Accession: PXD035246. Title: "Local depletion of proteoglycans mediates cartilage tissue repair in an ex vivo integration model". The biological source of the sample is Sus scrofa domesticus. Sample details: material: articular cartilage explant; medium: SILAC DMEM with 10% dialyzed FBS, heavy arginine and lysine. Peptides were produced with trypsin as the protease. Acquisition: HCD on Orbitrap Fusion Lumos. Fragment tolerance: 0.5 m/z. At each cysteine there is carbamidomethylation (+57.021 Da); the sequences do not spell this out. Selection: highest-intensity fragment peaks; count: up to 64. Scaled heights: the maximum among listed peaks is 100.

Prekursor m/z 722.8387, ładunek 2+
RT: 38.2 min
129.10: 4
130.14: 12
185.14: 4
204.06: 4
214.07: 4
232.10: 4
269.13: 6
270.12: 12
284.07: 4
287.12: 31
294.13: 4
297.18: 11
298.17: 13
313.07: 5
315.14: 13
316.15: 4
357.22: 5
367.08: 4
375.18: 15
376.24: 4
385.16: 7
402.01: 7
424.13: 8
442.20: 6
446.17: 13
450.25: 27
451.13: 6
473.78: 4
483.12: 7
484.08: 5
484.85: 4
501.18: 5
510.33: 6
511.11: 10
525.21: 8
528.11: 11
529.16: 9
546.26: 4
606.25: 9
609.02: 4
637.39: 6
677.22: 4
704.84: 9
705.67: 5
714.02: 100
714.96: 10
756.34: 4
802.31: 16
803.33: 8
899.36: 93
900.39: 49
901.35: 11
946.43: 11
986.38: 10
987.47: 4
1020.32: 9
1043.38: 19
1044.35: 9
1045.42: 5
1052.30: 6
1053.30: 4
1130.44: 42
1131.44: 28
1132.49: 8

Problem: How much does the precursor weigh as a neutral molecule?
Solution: Neutral mass = 2 × (m/z − 1.00728) = 1443.663 Da.

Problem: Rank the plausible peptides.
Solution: QWSGSPPVCAPMK
ID confidence: 99%

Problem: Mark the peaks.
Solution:
ion	m/z
y1-H2O	129.10
a2	287.12
b2-H2O	297.18
b2-NH3	298.17
b2	315.14
y3-H2O	357.22
y3	375.18
y3 13C	376.24
b3-NH3	385.16
b3	402.01
b4-NH3	442.20
y4	446.17
y8 2+	450.25
b5-H2O	528.11
b5	546.26
y5	606.25
parent-H2O 2+	714.02
y7	802.31
y7 13C	803.33
y8	899.36
y8 13C	900.39
y9	986.38
y9 13C	987.47
y10	1043.38
y10 13C	1044.35
b10-H2O	1052.30
y11	1130.44
y11 13C	1131.44

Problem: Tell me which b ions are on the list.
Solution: b2, b3 and b5.

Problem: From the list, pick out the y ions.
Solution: y3, y4, y5, y7, y8, y9, y10 and y11.

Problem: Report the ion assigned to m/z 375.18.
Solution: The peak at m/z 375.18 is y3: the last 3 residues (PMK), charge 1+.